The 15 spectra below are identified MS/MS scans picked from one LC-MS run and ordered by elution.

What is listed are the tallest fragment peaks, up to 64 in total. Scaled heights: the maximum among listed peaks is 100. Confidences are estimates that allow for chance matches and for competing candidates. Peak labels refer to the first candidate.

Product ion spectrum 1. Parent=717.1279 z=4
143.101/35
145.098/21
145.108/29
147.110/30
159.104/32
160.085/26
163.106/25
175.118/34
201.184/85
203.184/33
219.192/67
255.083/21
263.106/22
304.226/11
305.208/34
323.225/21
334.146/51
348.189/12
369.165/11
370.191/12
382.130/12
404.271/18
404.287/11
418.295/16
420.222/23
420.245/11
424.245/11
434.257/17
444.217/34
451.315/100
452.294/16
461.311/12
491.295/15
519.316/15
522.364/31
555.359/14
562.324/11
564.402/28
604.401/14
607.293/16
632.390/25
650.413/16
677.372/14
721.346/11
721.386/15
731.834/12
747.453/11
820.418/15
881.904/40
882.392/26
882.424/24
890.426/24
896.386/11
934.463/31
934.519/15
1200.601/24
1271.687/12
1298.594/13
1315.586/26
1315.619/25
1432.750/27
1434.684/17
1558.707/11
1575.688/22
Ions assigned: 420.245 [b1], 451.315 [y1], 522.364 [y2], 650.413 [y3], 721.386 [b4], 731.834 [b10²⁺], 881.904 [b13²⁺], 934.463 [b6], 1200.601 [b8], 1298.594 [b9-NH3], 1315.619 [b9], 1558.707 [b11-H2O]
Rank 1: [iTRAQ8plex]-DATEVNHEDFNEGIIQVQAK[iTRAQ8plex] (confidence 90%)
Explained intensity: 22%; Backbone bonds with an ion: 10 of 19; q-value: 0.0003

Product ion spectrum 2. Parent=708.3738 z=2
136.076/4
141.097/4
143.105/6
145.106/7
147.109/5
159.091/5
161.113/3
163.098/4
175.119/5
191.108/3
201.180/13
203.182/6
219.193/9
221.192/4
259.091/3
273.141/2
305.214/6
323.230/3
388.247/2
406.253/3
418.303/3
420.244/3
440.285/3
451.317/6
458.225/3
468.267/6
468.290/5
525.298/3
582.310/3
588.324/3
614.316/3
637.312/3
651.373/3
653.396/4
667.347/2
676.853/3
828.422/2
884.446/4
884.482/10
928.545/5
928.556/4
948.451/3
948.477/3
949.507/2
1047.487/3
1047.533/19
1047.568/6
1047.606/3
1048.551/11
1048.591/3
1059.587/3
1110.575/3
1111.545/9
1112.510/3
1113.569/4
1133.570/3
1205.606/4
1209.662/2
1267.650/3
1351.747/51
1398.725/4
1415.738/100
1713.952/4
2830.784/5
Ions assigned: 136.076 [immonium Y], 159.091 [immonium W], 175.119 [y1], 305.214 [whole tag], 440.285 [a1], 525.298 [b2], 582.310 [b3], 588.324 [y4], 828.422 [b5], 948.477 [y8], 1415.738 [precursor]
Rank 1: [iTRAQ8plex]-YGGVM[Oxidation]LWNR (confidence 90%)
Explained intensity: 32%; Backbone bonds with an ion: 5 of 8; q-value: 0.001

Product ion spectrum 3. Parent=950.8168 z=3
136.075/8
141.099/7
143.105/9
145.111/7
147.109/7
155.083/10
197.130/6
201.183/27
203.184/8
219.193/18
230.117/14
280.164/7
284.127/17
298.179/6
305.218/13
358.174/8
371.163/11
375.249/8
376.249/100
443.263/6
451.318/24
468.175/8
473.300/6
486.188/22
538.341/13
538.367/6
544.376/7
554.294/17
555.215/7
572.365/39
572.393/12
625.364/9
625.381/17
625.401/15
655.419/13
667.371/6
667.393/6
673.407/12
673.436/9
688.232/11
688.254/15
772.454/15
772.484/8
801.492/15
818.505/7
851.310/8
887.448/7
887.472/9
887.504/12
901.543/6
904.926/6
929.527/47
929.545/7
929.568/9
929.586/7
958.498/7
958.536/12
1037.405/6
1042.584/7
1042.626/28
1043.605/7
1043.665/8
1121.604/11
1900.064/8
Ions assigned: 136.075 [immonium Y], 155.083 [internal PG], 197.130 [internal PV], 358.174 [internal TQQ], 376.249 [b1], 451.318 [y1], 473.300 [b2], 538.341 [y2], 544.376 [a3], 554.294 [internal PVTQQ], 572.365 [b3], 625.381 [y3], 655.419 [b4-H2O], 667.371 [internal PVTQQL], 673.407 [b4], 772.454 [y4], 801.492 [b5], 887.472 [y5], 901.543 [a6], 904.926 [y14²⁺], 929.527 [b6], 958.498 [y6], 1042.626 [b7]
Rank 1: [iTRAQ8plex]-APVTQQLPGESDSDYADFSSK[iTRAQ8plex] (confidence 99%)
Explained intensity: 51%; Backbone bonds with an ion: 13 of 20; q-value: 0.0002

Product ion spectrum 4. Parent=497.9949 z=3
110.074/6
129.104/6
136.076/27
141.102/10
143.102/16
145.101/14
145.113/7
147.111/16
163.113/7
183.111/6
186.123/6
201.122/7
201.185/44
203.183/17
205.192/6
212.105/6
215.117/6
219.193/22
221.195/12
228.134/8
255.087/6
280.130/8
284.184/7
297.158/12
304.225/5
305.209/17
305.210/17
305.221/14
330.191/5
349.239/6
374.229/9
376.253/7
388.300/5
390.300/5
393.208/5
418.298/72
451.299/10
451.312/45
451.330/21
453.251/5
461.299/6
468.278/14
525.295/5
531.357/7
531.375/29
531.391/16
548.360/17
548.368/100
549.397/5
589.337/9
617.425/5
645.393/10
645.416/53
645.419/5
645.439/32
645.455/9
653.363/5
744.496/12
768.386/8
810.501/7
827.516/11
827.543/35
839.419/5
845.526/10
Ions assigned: 305.210 [whole tag], 390.300 [a1], 418.298 [b1], 451.312 [y1], 531.375 [b2], 548.368 [y2], 617.425 [a3], 645.419 [b3], 744.496 [b4], 827.516 [b5-H2O], 845.526 [b5]
Rank 1: [iTRAQ8plex]-ILNVTVPK[iTRAQ8plex] (confidence 99%)
Explained intensity: 33%; Backbone bonds with an ion: 7 of 7; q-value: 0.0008

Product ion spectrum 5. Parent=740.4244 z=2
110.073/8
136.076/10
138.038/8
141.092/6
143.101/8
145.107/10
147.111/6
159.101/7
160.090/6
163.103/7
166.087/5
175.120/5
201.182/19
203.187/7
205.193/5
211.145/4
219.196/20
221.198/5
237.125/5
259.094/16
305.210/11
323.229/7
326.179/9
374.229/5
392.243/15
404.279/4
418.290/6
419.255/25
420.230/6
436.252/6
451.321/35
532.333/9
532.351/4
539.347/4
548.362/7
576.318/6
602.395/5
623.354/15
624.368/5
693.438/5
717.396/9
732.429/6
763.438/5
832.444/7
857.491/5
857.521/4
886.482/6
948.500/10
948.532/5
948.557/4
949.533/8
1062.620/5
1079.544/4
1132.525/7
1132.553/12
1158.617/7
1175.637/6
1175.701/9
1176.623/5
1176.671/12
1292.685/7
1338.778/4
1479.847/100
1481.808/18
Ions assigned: 175.120 [y1], 305.210 [whole tag], 419.255 [b1], 532.333 [b2], 623.354 [y5], 857.491 [b5], 948.500 [y8], 1479.847 [precursor]
Rank 1: [iTRAQ8plex]-NLPIDITFSR (confidence 90%)
Explained intensity: 29%; Backbone bonds with an ion: 4 of 9; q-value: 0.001

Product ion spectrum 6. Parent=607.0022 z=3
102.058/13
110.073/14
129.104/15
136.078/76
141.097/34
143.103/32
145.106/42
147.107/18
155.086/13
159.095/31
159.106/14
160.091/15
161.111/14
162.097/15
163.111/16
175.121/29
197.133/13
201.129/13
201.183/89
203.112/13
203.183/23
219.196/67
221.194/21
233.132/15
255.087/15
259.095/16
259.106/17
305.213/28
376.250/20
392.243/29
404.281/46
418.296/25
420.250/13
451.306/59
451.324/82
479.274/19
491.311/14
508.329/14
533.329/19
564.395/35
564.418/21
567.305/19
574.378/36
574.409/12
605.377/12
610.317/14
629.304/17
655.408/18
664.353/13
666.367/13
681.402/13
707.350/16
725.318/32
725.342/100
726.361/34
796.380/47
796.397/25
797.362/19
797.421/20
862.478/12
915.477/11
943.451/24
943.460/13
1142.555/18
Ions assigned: 136.078 [immonium Y], 175.121 [y1], 305.213 [whole tag], 404.281 [b1], 574.378 [b3], 629.304 [y5], 726.361 [y6]
Rank 1: [iTRAQ8plex]-VLGIEGGYPGFYSR (confidence 90%)
Explained intensity: 16%; Backbone bonds with an ion: 5 of 13; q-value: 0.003

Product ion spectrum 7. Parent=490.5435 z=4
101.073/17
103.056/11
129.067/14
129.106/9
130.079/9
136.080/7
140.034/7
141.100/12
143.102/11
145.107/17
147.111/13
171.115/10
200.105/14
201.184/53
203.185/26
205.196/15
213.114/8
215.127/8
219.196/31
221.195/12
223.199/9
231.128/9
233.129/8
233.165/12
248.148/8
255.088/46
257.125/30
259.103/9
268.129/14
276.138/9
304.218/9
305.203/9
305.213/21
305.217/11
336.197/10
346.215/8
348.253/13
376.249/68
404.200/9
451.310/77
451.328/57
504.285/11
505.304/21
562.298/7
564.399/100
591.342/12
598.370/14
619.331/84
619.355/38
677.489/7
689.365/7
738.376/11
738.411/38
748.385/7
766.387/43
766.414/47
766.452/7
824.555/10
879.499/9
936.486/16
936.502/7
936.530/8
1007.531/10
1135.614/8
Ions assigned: 257.125 [internal GAQ], 305.213 [whole tag], 348.253 [a1], 376.249 [b1], 451.310 [y1], 564.399 [y2], 591.342 [a4], 619.331 [b4], 677.489 [y3], 738.411 [a5], 748.385 [b5-H2O], 766.414 [b5], 824.555 [y4], 879.499 [b6], 936.502 [b7], 1007.531 [b8], 1135.614 [b9]
Rank 1: [iTRAQ8plex]-AEGGFLGAQFILK[iTRAQ8plex] (confidence 99%)
Explained intensity: 43%; Backbone bonds with an ion: 10 of 12; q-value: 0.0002

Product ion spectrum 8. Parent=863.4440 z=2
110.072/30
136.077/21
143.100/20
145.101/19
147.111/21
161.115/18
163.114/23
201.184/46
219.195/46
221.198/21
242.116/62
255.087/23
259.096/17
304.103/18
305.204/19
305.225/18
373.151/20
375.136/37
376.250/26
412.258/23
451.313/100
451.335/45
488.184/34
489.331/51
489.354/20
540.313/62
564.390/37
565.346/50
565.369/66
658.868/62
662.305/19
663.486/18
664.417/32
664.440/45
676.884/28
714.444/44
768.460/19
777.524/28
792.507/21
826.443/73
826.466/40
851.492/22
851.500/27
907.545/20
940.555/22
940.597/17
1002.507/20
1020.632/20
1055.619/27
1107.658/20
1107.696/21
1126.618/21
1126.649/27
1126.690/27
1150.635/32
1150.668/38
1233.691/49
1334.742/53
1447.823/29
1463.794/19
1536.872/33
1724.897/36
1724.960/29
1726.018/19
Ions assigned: 242.116 [b3], 373.151 [b4], 451.313 [y1], 488.184 [b5], 792.507 [y4], 907.545 [y5], 1020.632 [y6], 1107.658 [y7]
Rank 1: [Acetyl]-AAGMDMSLDEVIK[iTRAQ8plex] (confidence 90%)
Explained intensity: 14%; Backbone bonds with an ion: 8 of 12; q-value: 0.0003

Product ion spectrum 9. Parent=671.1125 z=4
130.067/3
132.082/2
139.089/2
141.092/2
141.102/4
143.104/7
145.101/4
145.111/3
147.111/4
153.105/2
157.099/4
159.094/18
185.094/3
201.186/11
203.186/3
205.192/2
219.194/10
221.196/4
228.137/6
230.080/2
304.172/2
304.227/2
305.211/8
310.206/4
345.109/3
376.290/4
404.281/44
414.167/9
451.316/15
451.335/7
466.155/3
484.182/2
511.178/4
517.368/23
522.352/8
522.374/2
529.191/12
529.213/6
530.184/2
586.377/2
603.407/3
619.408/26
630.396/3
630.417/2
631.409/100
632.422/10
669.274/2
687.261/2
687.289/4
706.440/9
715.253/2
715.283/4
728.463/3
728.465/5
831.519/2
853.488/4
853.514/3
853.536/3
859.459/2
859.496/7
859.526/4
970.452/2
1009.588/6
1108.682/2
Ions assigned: 159.094 [immonium W], 305.211 [whole tag], 310.206 [y3²⁺], 376.290 [a1], 404.281 [b1], 451.316 [y1], 517.368 [b2], 522.352 [y2], 529.191 [internal PSNDD], 603.407 [a3], 619.408 [y3], 631.409 [b3], 706.440 [y4], 728.463 [b4], 853.514 [y5], 859.496 [b5], 1009.588 [y7], 1108.682 [y8]
Rank 1: [iTRAQ8plex]-VLNPMPSNDDWVGVFSPAK[iTRAQ8plex] (confidence 99%)
Explained intensity: 63%; Backbone bonds with an ion: 12 of 18; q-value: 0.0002

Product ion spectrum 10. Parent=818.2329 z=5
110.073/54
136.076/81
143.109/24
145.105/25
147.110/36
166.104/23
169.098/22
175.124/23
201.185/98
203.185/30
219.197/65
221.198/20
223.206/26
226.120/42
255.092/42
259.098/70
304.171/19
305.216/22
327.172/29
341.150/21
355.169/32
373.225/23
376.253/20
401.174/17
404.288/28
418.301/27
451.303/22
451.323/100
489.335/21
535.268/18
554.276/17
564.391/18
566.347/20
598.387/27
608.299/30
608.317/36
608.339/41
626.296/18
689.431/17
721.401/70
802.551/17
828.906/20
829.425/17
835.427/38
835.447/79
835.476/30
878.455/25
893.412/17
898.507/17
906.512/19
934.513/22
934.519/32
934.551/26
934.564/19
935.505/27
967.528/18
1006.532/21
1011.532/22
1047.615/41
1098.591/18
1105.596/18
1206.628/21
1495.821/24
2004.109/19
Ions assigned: 110.073 [immonium H], 136.076 [immonium Y], 226.120 [internal PGA], 305.216 [whole tag], 451.323 [y1], 598.387 [y2], 608.317 [b3], 626.296 [internal PAGDWV], 721.401 [b4], 835.447 [b5], 934.513 [b6], 1047.615 [b7], 1495.821 [y9]
Rank 1: [iTRAQ8plex]-SSEINVLVPGAEPAGDWVEHSLPQQYIHMFK[iTRAQ8plex] (confidence 90%)
Explained intensity: 31%; Backbone bonds with an ion: 8 of 30; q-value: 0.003

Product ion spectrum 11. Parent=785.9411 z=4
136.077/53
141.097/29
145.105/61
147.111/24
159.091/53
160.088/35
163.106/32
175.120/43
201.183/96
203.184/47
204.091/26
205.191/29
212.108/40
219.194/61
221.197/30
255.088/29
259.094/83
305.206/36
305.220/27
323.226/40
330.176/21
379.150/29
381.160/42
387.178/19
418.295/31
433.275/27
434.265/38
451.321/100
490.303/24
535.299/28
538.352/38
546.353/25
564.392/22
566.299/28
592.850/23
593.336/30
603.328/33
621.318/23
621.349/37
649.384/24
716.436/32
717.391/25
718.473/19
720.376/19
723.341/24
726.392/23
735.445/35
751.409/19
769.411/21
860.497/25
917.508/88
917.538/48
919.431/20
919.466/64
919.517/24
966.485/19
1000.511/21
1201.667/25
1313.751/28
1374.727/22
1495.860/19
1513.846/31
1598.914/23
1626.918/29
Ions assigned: 175.120 [y1], 535.299 [y11-H2O²⁺], 592.850 [b5²⁺], 649.384 [b6²⁺], 716.436 [y6], 860.497 [y8], 917.508 [y9], 1201.667 [y13], 1495.860 [b8-H2O], 1513.846 [b8], 1626.918 [b9]
Rank 1: [iTRAQ8plex]-EGFNK[iTRAQ8plex]IESLVDVGGGLGGSLSEIVR (confidence 90%)
Explained intensity: 17%; Backbone bonds with an ion: 9 of 24; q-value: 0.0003

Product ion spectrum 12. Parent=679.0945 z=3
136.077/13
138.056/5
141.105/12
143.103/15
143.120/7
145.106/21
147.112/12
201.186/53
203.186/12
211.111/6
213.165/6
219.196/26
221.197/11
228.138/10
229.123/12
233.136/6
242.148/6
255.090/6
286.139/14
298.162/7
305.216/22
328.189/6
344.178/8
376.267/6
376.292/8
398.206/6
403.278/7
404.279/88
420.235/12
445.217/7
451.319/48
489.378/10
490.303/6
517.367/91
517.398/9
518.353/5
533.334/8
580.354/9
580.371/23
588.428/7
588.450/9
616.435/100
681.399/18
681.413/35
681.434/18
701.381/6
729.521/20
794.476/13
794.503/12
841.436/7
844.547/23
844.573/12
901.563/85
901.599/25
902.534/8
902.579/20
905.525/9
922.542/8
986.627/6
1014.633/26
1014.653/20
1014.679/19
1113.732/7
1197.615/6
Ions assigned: 286.139 [internal LDG], 305.216 [whole tag], 328.189 [internal VLD], 376.292 [a1], 404.279 [b1], 451.319 [y1], 489.378 [a2], 517.367 [b2], 580.354 [y2], 588.428 [a3], 616.435 [b3], 681.413 [y3], 729.521 [b4], 794.503 [y4], 844.547 [b5], 901.563 [b6], 905.525 [y5-NH3], 922.542 [y5], 1014.653 [b7], 1113.732 [b8]
Rank 1: [iTRAQ8plex]-VLVLDGIVQLTEK[iTRAQ8plex] (confidence 99%)
Explained intensity: 54%; Backbone bonds with an ion: 12 of 12; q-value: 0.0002

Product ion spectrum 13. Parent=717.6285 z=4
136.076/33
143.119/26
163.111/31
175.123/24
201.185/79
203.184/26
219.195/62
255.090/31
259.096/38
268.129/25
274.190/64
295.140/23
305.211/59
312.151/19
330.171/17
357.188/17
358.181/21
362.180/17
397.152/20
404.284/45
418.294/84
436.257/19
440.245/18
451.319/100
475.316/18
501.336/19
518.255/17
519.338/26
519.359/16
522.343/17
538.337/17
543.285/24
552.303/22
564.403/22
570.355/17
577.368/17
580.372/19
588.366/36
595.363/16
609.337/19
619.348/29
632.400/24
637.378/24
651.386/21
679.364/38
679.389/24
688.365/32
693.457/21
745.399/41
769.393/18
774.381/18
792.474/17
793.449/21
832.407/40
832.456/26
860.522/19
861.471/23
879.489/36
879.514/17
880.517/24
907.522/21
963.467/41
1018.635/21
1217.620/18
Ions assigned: 274.190 [y2], 305.211 [whole tag], 418.294 [b1], 501.336 [b2-H2O], 518.255 [y4], 519.338 [b2], 651.386 [a3], 679.364 [b3], 688.365 [y6], 792.474 [b4], 832.407 [y8], 861.471 [b5-H2O], 879.489 [b5], 963.467 [y9]
Rank 1: [iTRAQ8plex]-LTC[Carbamidomethyl]ISPTSAVIALGSEMSGGIEDVR (confidence 90%)
Explained intensity: 28%; Backbone bonds with an ion: 10 of 24; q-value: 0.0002

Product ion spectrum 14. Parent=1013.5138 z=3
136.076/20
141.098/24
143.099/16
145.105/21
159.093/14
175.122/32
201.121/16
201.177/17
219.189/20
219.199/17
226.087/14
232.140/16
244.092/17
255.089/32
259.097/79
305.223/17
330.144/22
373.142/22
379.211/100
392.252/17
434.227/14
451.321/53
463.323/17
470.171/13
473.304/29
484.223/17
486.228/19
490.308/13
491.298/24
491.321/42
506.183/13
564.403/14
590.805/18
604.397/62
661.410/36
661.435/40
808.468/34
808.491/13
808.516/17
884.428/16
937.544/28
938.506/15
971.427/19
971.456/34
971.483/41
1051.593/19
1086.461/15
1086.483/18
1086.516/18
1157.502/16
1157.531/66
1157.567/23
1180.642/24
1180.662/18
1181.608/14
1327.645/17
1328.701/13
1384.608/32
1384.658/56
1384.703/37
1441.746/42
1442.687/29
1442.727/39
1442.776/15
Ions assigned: 136.076 [immonium Y], 175.122 [y1], 232.140 [y2], 244.092 [internal EN], 379.211 [y3], 392.252 [b1], 463.323 [a2], 473.304 [b2-H2O], 486.228 [y8²⁺], 491.321 [b2], 604.397 [b3], 661.410 [b4], 808.491 [b5], 884.428 [y7], 937.544 [b6], 971.456 [y8], 1051.593 [b7], 1086.483 [y9], 1157.531 [y10], 1180.642 [b8], 1327.645 [y12], 1384.658 [y13], 1442.727 [b10]
Rank 1: [iTRAQ8plex]-SVLGFENEFDLVGGLADSYNLDFGR (confidence 99%)
Explained intensity: 44%; Backbone bonds with an ion: 18 of 24; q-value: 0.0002

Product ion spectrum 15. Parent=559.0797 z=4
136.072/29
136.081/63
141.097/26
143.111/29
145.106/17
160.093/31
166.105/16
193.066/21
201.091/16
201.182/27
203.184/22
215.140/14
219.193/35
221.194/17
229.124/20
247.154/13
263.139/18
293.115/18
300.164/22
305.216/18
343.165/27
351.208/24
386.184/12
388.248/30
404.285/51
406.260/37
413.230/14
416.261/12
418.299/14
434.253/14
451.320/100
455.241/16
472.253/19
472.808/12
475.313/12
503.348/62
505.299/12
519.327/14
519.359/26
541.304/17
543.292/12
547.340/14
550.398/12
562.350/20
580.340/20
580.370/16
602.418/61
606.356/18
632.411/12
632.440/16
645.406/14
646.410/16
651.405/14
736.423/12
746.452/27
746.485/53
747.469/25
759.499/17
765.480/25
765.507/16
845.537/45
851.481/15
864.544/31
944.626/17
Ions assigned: 404.285 [b1], 451.320 [y1], 503.348 [b2], 550.398 [y2], 602.418 [b3], 747.469 [b4-H2O], 765.480 [b4], 851.481 [y5], 864.544 [b5]
Rank 1: [iTRAQ8plex]-VVVYVYELIDGEVK[iTRAQ8plex] (confidence 99%)
Explained intensity: 25%; Backbone bonds with an ion: 8 of 13; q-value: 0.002

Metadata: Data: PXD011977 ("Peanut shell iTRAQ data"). The sample originates from Arachis hypogaea. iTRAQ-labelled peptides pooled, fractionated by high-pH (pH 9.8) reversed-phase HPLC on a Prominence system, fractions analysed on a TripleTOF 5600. Digestion protease: trypsin. Instrument | TripleTOF 5600.